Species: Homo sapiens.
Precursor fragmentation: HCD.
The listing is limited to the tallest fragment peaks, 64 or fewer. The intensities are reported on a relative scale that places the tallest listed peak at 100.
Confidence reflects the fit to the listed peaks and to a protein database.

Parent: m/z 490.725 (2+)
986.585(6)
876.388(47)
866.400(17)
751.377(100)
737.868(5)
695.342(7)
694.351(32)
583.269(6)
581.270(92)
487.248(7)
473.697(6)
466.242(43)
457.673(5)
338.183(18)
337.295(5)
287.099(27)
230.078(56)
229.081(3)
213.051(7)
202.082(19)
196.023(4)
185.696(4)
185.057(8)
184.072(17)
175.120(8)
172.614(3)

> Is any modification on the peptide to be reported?
Modifications to report: none.

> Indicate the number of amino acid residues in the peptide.
8 residues.

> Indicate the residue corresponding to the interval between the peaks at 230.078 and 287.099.
Gap: 57.021 | Match: glycine (G) | Residue mass: 57.021

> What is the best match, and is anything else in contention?
NDGLDQYR
Confidence in the match: confident, 99%

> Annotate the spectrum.
175.120 [y1] | 202.082 [a2] | 213.051 [b2-17] | 230.078 [b2] | 287.099 [b3] | 338.183 [y2] | 466.242 [y3] | 581.270 [y4] | 694.351 [y5] | 751.377 [y6] | 866.400 [y7]

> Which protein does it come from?
Bifunctional 3'-phosphoadenosine 5'-phosphosulfate synthase 1 (PAPSS1, O43252), residues 390 to 397 (other genes whose proteins hold it: 1).